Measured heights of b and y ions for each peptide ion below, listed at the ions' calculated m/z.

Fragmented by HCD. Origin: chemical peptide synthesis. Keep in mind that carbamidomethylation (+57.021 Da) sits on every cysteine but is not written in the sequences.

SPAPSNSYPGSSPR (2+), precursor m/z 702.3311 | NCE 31
175.119 | 30 y1,
185.092 | 530 b2,
256.129 | 320 b3,
272.172 | 40 y2,
353.182 | 40 b4,
359.204 | 40 y3,
503.257 | 60 y5,
554.257 | 40 b6,
574.770 | 750 y11(2+),
600.310 | 1000 y6,
610.289 | 190 y12(2+),
658.815 | 80 y13(2+),
763.373 | 200 y7,
804.352 | 40 b8,
850.405 | 230 y8,
964.448 | 180 y9,
1051.480 | 280 y10,
1148.533 | 840 y11,
1219.570 | 280 y12

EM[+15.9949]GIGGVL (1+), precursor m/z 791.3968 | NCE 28
132.102 | 19 y1,
231.170 | 94 y2,
277.085 | 415 b2,
288.192 | 38 y3,
334.107 | 755 b3,
345.213 | 208 y4,
447.191 | 792 b4,
458.297 | 132 y5,
504.212 | 245 b5,
515.319 | 453 y6,
561.234 | 358 b6,
660.302 | 1000 b7,
662.354 | 76 y7

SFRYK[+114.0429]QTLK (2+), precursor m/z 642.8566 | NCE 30
147.113 | 1000 y1,
235.108 | 70 b2,
260.197 | 530 y2,
361.245 | 290 y3,
391.209 | 240 b3,
398.709 | 50 b5(2+),
462.738 | 170 b6(2+),
489.303 | 100 y4,
513.262 | 480 b7(2+),
525.806 | 50 y7(2+),
554.272 | 120 b4,
569.804 | 440 b8(2+),
599.341 | 60 y8(2+),
731.441 | 90 y5,
796.410 | 320 b5,
894.504 | 150 y6,
924.469 | 630 b6,
1025.516 | 750 b7,
1050.605 | 40 y7,
1138.600 | 990 b8

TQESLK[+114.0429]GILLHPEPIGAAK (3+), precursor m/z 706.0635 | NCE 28
147.113 | 170 y1,
218.150 | 70 y2,
230.114 | 640 b2,
359.156 | 230 b3,
391.724 | 90 y8(2+),
446.188 | 50 b4,
460.253 | 170 y9(2+),
556.345 | 170 y6,
573.338 | 120 y11(2+),
658.390 | 540 y13(2+),
667.875 | 70 b11(2+),
779.459 | 430 y14(2+),
782.441 | 810 y8,
801.410 | 90 b6,
836.001 | 210 y15(2+),
879.517 | 650 y16(2+),
919.500 | 240 y9,
944.039 | 1000 y17(2+),
950.020 | 80 b17(2+),
971.516 | 60 b8,
1032.584 | 100 y10,
1084.600 | 70 b9,
1145.668 | 110 y11,
1197.684 | 80 b10,
1315.773 | 80 y13

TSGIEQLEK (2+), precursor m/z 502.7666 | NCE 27
147.113 | 80 y1,
189.087 | 410 b2,
246.108 | 90 b3,
276.155 | 60 y2,
359.193 | 40 b4,
380.216 | 30 y6(2+),
389.239 | 60 y3,
408.727 | 20 y7(2+),
452.243 | 100 y8(2+),
517.298 | 80 y4,
646.341 | 400 y5,
729.378 | 10 b7,
759.425 | 120 y6,
816.446 | 1000 y7,
903.478 | 220 y8

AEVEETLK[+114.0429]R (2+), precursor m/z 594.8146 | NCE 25
175.119 | 170 y1,
201.087 | 810 b2,
300.155 | 330 b3,
380.719 | 20 y5(2+),
417.257 | 210 y2,
429.198 | 170 b4,
445.241 | 80 y6(2+),
494.775 | 920 y7(2+),
530.341 | 220 y3,
558.241 | 90 b5,
559.296 | 90 y8(2+),
631.389 | 520 y4,
659.288 | 60 b6,
760.431 | 770 y5,
772.372 | 30 b7,
889.474 | 1000 y6,
988.542 | 510 y7,
1014.510 | 70 b8

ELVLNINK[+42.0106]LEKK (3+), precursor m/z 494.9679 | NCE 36
147.113 | 330 y1,
243.134 | 240 b2,
275.208 | 440 y2,
401.245 | 130 y6(2+),
404.250 | 150 y3,
457.787 | 270 y7(2+),
514.809 | 570 y8(2+),
517.334 | 180 y4,
571.351 | 620 y9(2+),
620.885 | 170 y10(2+),
687.440 | 240 y5,
801.483 | 1000 y6,
914.567 | 540 y7,
1028.610 | 460 y8

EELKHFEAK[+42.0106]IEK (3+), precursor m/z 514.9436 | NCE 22
147.113 | 220 y1,
259.092 | 80 b2,
453.750 | 480 y7(2+),
457.224 | 230 b7(2+),
522.280 | 170 y8(2+),
559.345 | 60 y4,
577.796 | 60 b9(2+),
586.327 | 240 y9(2+),
630.382 | 400 y5,
634.338 | 60 b10(2+),
637.330 | 70 b5,
642.869 | 1000 y10(2+),
698.859 | 340 b11(2+),
707.390 | 170 y11(2+),
759.425 | 280 y6,
906.493 | 170 y7

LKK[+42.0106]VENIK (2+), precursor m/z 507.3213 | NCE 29
147.113 | 190 y1,
242.186 | 210 b2,
260.197 | 40 y2,
374.240 | 80 y3,
377.727 | 20 b6(2+),
386.732 | 30 y6(2+),
412.292 | 160 b3,
450.779 | 690 y7(2+),
503.282 | 130 y4,
511.360 | 40 b4,
602.351 | 300 y5,
640.403 | 30 b5,
754.446 | 100 b6,
772.456 | 1000 y6,
867.530 | 80 b7,
900.551 | 60 y7

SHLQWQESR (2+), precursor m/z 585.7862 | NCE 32
175.119 | 40 y1,
225.098 | 1000 b2,
262.151 | 160 y2,
338.182 | 350 b3,
391.194 | 50 y3,
466.241 | 90 b4,
519.252 | 110 y4,
542.270 | 190 y8(2+),
652.320 | 20 b5,
705.331 | 330 y5,
780.379 | 20 b6,
833.390 | 570 y6,
909.421 | 20 b7,
946.474 | 880 y7